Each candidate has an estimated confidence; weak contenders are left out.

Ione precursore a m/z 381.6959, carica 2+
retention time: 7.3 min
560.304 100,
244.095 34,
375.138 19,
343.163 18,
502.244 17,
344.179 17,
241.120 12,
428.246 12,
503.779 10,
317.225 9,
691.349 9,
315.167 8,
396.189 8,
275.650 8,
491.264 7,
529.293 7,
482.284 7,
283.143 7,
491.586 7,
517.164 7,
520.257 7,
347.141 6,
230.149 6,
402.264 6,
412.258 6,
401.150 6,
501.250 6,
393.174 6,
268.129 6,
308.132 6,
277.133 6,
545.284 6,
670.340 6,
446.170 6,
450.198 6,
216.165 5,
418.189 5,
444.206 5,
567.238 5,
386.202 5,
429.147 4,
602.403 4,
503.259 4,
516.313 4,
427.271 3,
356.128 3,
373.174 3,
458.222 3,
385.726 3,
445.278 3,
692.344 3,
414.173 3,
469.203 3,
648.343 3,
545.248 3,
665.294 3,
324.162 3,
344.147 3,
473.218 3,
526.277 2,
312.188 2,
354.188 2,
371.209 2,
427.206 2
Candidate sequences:
  AMDQVAK - 0.98
Calculated monoisotopic mass: 761.3742 Da | Share of listed intensity explained: 32% | Bond coverage: 5 of 6 | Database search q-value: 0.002 | Measured neutral mass: 761.377 Da
Labelled peaks: 445.278 = y4; 560.304 = y5; 691.349 = y6; 446.170 = b4; 545.248 = b5; 427.271 = y4-H2O; 428.246 = y4-NH3; 429.147 = b4-NH3; 373.174 = p-NH3^2; 343.163 = internal DQV

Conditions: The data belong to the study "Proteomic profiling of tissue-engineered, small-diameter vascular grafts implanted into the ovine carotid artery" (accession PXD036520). Organism(s): Ovis aries. The protease here was trypsin. The spectra were recorded on timsTOF Pro.